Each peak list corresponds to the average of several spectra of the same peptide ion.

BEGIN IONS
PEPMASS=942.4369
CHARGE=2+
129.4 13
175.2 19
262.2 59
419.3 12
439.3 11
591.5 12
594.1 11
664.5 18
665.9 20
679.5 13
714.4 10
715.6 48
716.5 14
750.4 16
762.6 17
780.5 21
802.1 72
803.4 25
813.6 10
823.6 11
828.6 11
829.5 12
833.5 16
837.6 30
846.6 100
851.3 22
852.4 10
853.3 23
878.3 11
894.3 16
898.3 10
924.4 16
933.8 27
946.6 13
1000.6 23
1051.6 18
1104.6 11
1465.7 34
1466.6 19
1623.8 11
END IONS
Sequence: PIAHGDQNSIATC[Carbamidomethyl]AADSR (prob. 0.99)
Molecular formula: C75H122N26O29S; Calculated mass: 1882.8592 Da; Explained intensity: 64%
Interpreted peaks: 846.6 b17-18^2+, 802.1 y15^2+, 262.2 y2, 1465.7 y14, 837.6 y16^2+, 933.8 precursor-18^2+, 851.3 y8, 780.5 y7, 1466.6 y14 M+1, 175.2 y1, 1051.6 y10, 762.6 y7-18, 894.3 y17^2+, 833.5 b8, 679.5 y6, 946.6 y9-18, 419.3 b4, 591.5 b6, 828.6 y16-18^2+, 1104.6 b11, 852.4 y8 M+1

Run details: Species of origin: Zea mays. Precursor fragmentation: HCD. Expect fragment mass errors of up to 0.5 m/z.